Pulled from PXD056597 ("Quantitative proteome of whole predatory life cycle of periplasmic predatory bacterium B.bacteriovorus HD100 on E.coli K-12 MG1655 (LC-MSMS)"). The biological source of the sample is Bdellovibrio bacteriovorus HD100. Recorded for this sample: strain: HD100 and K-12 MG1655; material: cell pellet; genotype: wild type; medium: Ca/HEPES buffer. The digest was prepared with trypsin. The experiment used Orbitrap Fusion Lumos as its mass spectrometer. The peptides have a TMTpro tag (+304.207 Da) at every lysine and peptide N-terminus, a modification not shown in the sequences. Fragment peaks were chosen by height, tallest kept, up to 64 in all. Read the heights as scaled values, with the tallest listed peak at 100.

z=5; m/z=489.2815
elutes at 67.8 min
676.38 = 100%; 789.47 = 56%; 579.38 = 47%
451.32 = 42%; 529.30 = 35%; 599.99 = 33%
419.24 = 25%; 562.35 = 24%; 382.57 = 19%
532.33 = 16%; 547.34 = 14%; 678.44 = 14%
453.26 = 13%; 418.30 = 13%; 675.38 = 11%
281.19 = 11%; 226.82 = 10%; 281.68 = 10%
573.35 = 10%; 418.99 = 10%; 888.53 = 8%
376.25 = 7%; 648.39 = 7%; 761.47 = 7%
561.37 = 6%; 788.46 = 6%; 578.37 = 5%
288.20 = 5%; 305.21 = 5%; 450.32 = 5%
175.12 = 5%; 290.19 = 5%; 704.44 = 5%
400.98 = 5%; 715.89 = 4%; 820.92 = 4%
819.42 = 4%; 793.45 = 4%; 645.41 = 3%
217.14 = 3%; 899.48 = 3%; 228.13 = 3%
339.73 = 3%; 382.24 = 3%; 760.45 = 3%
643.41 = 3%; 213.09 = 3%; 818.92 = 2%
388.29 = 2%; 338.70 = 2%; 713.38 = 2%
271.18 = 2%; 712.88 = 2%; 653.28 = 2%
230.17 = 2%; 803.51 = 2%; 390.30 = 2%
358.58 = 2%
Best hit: HRKDPDLDPDLLMLR
ID confidence: confident
Alternatives: nothing close
Modifications: only the fixed ones | Molecular formula: C95[13C]14H182N26[15N]4O30S | Precursor error: +0.1 ppm | Protein match: Uncharacterized protein (Bd0857, Q6MPJ6) | Position in protein: 180-194 | Organism: Bdellovibrio bacteriovorus | Observed mass: 2441.371 Da
Assigned peaks: [(175.12, "y_1 +R"), (288.20, "y_2 +L"), (419.24, "y_3 +M"), (532.33, "y_4 +L"), (645.41, "y_5 +L"), (573.35, "b_4^2+"), (382.57, "b_4^3+"), (453.26, "b_6^3+ +PD"), (793.45, "b_8^2+ +LD"), (529.30, "b_8^3+"), (899.48, "b_10^2+ +PD"), (599.99, "b_10^3+"), (675.38, "b_12^3+ +LL"), (271.18, "y_2-NH3"), (653.28, "internal-PDLDPD"), (305.21, "cleaved tag")]
Likely also present: LEEIVQK/3 at m/z 489.64, with y_1 451.32, b_2 547.34, y_2 579.38, b_3 676.38, y_3 678.44, b_4 789.47, b_5 888.53